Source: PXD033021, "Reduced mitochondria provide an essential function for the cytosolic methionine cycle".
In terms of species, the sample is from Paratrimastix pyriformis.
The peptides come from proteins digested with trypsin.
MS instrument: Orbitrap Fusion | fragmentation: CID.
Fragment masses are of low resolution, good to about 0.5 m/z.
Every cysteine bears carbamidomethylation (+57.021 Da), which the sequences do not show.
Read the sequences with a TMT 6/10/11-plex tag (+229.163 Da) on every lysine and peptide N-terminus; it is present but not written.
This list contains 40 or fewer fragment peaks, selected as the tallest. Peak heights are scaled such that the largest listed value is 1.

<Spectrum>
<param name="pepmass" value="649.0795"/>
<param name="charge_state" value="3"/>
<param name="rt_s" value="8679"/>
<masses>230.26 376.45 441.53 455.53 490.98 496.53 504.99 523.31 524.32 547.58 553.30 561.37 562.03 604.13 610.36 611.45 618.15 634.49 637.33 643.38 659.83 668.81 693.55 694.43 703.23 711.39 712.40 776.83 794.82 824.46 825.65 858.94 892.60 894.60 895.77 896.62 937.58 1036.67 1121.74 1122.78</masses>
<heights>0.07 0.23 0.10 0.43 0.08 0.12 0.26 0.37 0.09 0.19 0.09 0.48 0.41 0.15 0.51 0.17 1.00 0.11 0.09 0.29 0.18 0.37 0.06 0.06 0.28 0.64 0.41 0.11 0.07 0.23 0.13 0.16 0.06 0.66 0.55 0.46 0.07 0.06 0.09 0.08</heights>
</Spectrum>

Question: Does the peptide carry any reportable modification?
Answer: No, none to report.

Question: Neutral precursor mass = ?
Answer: From (m/z − 1.00728) × 3 we get 1944.217 Da.

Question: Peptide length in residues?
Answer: 13 amino acid residues.

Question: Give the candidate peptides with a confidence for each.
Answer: AIRPLEVLLTSFK, 99%

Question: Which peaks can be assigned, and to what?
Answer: 455.53 (b6^2) | 504.99 (b7^2) | 523.31 (y2) | 524.32 (y2 isotope) | 553.30 (b3-NH3) | 561.37 (b8^2) | 610.36 (y3) | 611.45 (y3 isotope) | 618.15 (b9^2) | 643.38 (prec-H2O^3) | 659.83 (b10-H2O^2 or b10-NH3^2) | 668.81 (b10^2) | 711.39 (y4) | 824.46 (y5) | 825.65 (y5 isotope) | 892.60 (b6-NH3) | 937.58 (y6) | 1036.67 (y7) | 1121.74 (b8) | 1122.78 (b8 isotope)

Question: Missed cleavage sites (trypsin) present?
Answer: No, none.

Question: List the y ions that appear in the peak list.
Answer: y2, y3, y4, y5, y6 and y7.

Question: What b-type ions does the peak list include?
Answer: b6, b7, b8, b9 and b10.

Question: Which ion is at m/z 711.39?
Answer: m/z 711.39 = y4; the last 4 residues (TSFK), charge 1+.